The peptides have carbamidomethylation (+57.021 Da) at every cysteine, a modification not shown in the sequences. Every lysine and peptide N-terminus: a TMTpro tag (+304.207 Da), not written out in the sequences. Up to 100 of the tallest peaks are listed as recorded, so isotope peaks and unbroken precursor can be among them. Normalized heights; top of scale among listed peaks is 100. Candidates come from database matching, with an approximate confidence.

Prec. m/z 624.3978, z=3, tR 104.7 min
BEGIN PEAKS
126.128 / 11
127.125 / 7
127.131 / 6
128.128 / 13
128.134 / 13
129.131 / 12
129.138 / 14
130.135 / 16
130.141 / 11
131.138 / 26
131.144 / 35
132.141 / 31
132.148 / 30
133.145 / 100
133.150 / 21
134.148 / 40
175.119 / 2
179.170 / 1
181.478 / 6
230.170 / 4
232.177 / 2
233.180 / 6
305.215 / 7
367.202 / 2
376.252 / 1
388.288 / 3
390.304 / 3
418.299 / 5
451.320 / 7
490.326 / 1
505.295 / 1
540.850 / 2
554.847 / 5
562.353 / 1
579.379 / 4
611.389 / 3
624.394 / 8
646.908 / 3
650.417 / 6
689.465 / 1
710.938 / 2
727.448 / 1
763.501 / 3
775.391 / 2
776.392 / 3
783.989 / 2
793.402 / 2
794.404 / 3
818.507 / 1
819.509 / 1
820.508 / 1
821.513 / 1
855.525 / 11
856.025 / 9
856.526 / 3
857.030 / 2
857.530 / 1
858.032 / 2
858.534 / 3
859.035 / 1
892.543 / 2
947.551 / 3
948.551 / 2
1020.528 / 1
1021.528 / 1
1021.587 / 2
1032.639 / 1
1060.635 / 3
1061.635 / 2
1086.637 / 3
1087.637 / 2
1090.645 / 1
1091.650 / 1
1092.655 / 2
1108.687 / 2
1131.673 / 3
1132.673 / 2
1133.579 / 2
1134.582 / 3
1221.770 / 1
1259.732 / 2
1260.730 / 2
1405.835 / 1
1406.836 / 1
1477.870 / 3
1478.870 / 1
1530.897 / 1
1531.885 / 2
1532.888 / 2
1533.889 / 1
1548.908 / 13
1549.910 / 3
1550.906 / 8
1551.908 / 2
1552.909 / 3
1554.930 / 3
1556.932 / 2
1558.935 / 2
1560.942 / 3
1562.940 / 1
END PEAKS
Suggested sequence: LKEELAQK
Match confidence: very strong
Modified residues: only the fixed ones | Formula: C66[13C]21H150N14[15N]6O23 | Explained intensity: 73% | Bonds covered: 7 of 7 | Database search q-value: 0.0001 | Observed mass: 1870.172 Da
Labelled peaks:
126.13  reporter
127.13  reporter
127.13  reporter
128.13  reporter
128.13  reporter
129.13  reporter
129.14  reporter
130.14  reporter
130.14  reporter
131.14  reporter
131.14  reporter
132.14  reporter
132.15  reporter
133.15  reporter
133.15  reporter
134.15  reporter
305.22  cleaved tag
390.30  a1
418.30  b1
451.32  y1
490.33  b3++
554.85  b4++
562.35  y2-NH3
579.38  y2
611.39  b5++
624.39  precursor+++
646.91  b6++
650.42  y3
710.94  b7++
727.45  y7++
763.50  y4
892.54  y5
1021.59  y6
1108.69  b4
1221.77  b5

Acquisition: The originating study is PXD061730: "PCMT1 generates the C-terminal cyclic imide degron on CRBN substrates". Species in the dataset: Homo sapiens and Mus musculus. Experimental condition: run type: fraction series; material: hippocampus; tmt channels: wild type and Crbn knockout mice (4 each); fraction: 14. Protein digestion was performed with trypsin. Data were collected with HCD fragmentation on Orbitrap Eclipse.